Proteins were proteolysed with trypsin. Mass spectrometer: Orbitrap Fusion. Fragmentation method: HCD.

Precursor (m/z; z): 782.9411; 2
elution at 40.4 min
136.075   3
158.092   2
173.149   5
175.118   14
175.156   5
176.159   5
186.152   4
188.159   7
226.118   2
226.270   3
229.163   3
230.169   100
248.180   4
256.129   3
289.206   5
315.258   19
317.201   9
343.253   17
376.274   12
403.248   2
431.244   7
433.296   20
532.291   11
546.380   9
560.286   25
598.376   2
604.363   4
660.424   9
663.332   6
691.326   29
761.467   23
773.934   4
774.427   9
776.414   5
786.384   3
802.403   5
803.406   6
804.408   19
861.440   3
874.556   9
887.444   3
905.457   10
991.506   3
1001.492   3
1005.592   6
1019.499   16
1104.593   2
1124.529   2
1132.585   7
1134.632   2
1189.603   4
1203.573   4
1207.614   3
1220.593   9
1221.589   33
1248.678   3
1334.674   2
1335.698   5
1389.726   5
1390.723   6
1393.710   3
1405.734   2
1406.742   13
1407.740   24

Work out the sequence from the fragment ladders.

With m/z 782.9411 and charge 2+, the precursor has a neutral mass of 1563.868 Da.

y series read C-terminus first; origin at water plus a proton (19.018):
y1 376.274: +357.256 = K(+229.16)
y2 433.296: +57.022 = G
y3 546.380: +113.084 = L/I
y4 660.424: +114.044 = N
y5 761.467: +101.043 = T
y6 874.556: +113.089 = L/I
y7 1005.592: +131.036 = M
y8 1134.632: +129.040 = E
y9 1248.678: +114.046 = N
Last y ion to whole peptide (MH+): 316.20 = S with the terminal +229.16

b series, N-terminal residue first, counted from a proton (1.007):
b1 317.201: +316.194 = S with the terminal +229.16
b2 431.244: +114.043 = N
b3 560.286: +129.042 = E
b4 691.326: +131.040 = M
b5 804.408: +113.082 = L/I
b6 905.457: +101.049 = T
b7 1019.499: +114.042 = N
b8 1132.585: +113.086 = L/I
b9 1189.603: +57.018 = G
From the last b ion to the whole peptide (MH+ - H2O): 357.26 = K(+229.16)

The match is [TMT6plex]-SNEMITNLGK[TMT6plex] (calculated mass 1563.870 Da). The mass differences alone cannot distinguish L from I.

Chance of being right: 0.99
Interpreted peaks: 230.169 is intact tag, 691.326 is b4+, 560.286 is b3+, 761.467 is y5+, 433.296 is y2+, 804.408 is b5+, 1019.499 is b7+, 376.274 is y1+, 532.291 is a3+, 905.457 is b6+, 317.201 is b1+, 660.424 is y4+, 546.380 is y3+, 774.427 is parent-NH3++, 874.556 is y6+, 431.244 is b2+, 1132.585 is b8+, 1005.592 is y7+, 663.332 is a4+, 776.414 is a5+, 289.206 is a1+, 773.934 is parent-H2O++, 1189.603 is b9+, 1248.678 is y9+, 991.506 is a7+, 887.444 is b6-H2O+, 1001.492 is b7-H2O+, 1134.632 is y8+, 1104.593 is a8+, 403.248 is a2+